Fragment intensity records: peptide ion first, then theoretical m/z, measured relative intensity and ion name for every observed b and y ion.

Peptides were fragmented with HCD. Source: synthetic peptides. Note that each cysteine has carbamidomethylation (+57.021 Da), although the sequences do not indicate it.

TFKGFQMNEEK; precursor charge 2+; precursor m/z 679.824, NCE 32
147.113 = 0.21 "y1"
249.123 = 0.16 "b2"
276.155 = 0.16 "y2"
377.218 = 0.04 "b3"
405.198 = 0.07 "y3"
434.240 = 0.11 "b4"
519.241 = 0.18 "y4"
542.250 = 0.01 "b9^2+"
555.766 = 0.92 "y9^2+"
581.308 = 0.06 "b5"
629.300 = 0.15 "y10^2+"
650.281 = 0.22 "y5"
709.367 = 0.04 "b6"
778.340 = 0.14 "y6"
840.407 = 0.03 "b7"
925.408 = 0.16 "y7"
954.450 = 0.02 "b8"
982.430 = 1.00 "y8"
1083.493 = 0.03 "b9"
1110.525 = 0.36 "y9"
1212.535 = 0.02 "b10"

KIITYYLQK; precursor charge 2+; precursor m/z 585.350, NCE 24
147.113 = 0.11 "y1"
242.186 = 0.23 "b2"
275.171 = 0.09 "y2"
355.270 = 0.18 "b3"
388.255 = 0.06 "y3"
448.268 = 0.02 "b7^2+"
456.318 = 0.04 "b4"
464.761 = 0.01 "y7^2+"
512.297 = 0.01 "b8^2+"
551.319 = 0.09 "y4"
619.381 = 0.06 "b5"
714.382 = 0.12 "y5"
782.445 = 0.07 "b6"
815.430 = 0.41 "y6"
895.529 = 0.10 "b7"
928.514 = 1.00 "y7"
1023.587 = 0.10 "b8"
1041.598 = 0.48 "y8"

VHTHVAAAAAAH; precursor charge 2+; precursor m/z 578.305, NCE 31
156.077 = 1.00 "y1"
227.114 = 0.13 "y2"
237.135 = 0.42 "b2"
298.151 = 0.06 "y3"
338.182 = 0.21 "b3"
369.188 = 0.07 "y4"
460.241 = 0.08 "y10^2+"
475.241 = 0.09 "b4"
528.770 = 0.14 "y11^2+"
574.310 = 0.10 "b5"
582.299 = 0.23 "y7"
681.368 = 0.11 "y8"
818.427 = 0.18 "y9"
919.474 = 0.28 "y10"
929.495 = 0.09 "b10"
1000.532 = 0.17 "b11"

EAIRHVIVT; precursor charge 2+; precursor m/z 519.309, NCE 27
120.066 = 0.05 "y1"
219.134 = 0.28 "y2"
304.169 = 0.05 "b5^2+"
332.218 = 0.03 "y3"
353.703 = 0.68 "b6^2+"
410.245 = 1.00 "b7^2+"
459.780 = 0.61 "b8^2+"
607.331 = 0.20 "b5"
706.399 = 0.45 "b6"
819.484 = 0.60 "b7"
837.531 = 0.03 "y7"
918.552 = 0.06 "b8"

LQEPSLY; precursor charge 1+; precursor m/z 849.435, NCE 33
182.081 = 0.11 "y1"
242.150 = 0.55 "b2"
295.165 = 0.37 "y2"
371.193 = 0.29 "b3"
382.197 = 0.12 "y3"
468.245 = 0.02 "b4"
479.250 = 1.00 "y4"
555.277 = 0.03 "b5"
608.293 = 0.07 "y5"
668.361 = 0.07 "b6"

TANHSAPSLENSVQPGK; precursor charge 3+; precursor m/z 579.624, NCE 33
147.113 = 0.07 "y1"
173.092 = 0.03 "b2"
204.134 = 0.13 "y2"
301.187 = 1.00 "y3"
340.162 = 0.03 "b7^2+"
383.678 = 0.04 "b8^2+"
424.194 = 0.06 "b4"
429.246 = 0.07 "y4"
440.220 = 0.02 "b9^2+"
504.741 = 0.03 "b10^2+"
511.226 = 0.12 "b5"
528.314 = 0.08 "y5"
582.263 = 0.37 "b6"
605.278 = 0.03 "b12^2+"
615.346 = 0.14 "y6"
679.316 = 0.02 "b7"
729.389 = 0.24 "y7"
766.348 = 0.23 "b8"
858.432 = 0.12 "y8"
879.432 = 0.11 "b9"
971.516 = 0.01 "y9"
1008.474 = 0.07 "b10"